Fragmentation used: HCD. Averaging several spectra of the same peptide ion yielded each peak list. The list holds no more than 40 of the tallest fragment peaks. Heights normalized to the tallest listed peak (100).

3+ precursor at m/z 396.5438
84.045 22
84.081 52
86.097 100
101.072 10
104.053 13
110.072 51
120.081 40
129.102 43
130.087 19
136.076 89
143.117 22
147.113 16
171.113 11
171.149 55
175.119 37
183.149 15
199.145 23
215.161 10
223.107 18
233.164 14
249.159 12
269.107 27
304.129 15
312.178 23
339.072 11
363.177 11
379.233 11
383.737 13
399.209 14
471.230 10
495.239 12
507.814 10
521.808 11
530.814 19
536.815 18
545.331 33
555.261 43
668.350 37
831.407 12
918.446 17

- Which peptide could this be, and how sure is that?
  VVASYINEHR, almost certain, 99%

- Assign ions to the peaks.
  175.119 y1; 312.178 y2; 555.261 y4; 668.350 y5; 831.407 y6; 918.446 y7; 495.239 y8²⁺; 199.145 b2; 171.149 a2; 143.117 internal VA-CO; 171.113 internal VA; 84.045 immonium E-H2O; 86.097 immonium L/I; 110.072 immonium H; 136.076 immonium Y